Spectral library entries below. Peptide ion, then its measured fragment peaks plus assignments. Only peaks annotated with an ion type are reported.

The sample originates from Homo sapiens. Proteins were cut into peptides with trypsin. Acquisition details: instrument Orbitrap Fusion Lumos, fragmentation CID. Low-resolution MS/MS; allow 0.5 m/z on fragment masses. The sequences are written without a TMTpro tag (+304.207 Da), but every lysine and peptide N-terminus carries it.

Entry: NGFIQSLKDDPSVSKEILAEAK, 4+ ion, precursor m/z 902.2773
451.3 12 y1
522.3 15 y2
651.3 20 y3
722.3 16 y4
806.7 21 b9^2+
835.4 19 y5
863.8 95 b10^2+
924.5 39 b17^3+
940.3 100 y12^2+
956.1 11 b12^2+
962.3 39 b18^3+
985.9 49 b19^3+
998.3 15 y13^2+
1005.7 12 b13^2+
1328.6 9 y16^2+
ID confidence: confident, 99%